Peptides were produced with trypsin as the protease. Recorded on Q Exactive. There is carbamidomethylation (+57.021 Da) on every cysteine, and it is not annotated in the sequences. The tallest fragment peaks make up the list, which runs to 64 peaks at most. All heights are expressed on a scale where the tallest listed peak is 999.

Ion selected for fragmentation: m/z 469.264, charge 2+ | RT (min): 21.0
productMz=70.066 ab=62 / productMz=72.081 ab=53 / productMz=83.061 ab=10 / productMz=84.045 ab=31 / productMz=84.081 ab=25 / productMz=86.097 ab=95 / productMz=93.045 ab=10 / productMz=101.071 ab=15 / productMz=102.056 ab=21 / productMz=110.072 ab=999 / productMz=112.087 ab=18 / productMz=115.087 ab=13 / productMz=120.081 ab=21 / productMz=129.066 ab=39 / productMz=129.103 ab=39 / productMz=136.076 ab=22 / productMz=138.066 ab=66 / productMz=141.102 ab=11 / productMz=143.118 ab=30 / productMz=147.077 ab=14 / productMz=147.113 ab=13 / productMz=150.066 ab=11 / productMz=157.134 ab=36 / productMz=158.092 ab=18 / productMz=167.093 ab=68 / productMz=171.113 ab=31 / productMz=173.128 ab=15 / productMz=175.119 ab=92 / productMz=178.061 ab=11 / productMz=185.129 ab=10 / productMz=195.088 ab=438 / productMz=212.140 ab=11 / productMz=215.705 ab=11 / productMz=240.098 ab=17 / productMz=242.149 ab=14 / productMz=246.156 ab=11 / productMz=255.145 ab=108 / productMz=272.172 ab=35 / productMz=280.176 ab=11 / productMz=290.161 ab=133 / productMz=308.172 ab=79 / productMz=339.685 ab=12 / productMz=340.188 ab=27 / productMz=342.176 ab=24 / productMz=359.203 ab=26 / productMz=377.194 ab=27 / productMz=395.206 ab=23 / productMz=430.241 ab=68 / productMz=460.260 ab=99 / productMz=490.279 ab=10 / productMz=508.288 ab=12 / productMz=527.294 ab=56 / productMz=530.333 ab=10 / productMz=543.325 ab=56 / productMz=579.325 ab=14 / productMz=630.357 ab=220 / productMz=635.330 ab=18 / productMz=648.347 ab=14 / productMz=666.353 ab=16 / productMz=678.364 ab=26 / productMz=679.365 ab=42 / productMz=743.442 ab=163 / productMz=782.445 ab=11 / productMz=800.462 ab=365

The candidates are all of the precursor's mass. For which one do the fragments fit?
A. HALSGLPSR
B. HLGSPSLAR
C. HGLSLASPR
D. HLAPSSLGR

Candidate C.

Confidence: confident
Peak assignments:
P immonium 70.066
L/I immonium 86.097
H immonium 110.072
R-NH3 immonium 112.087
internal GL-CO 143.118
internal LA-CO 157.134
y1-NH3 158.092
a2 167.093
internal GL 171.113
y1 175.119
internal LA 185.129
b2 195.088
y2-NH3 255.145
y2 272.172
a3 280.176
b3 308.172
y3-NH3 342.176
y3 359.203
b4-H2O 377.194
b4 395.206
y4 430.241
p-H2O²⁺ 460.260
b5-H2O 490.279
b5 508.288
y5 543.325
b6 579.325
y6 630.357
b7-H2O 648.347
b7 666.353
y7 743.442
y8-H2O 782.445
y8 800.462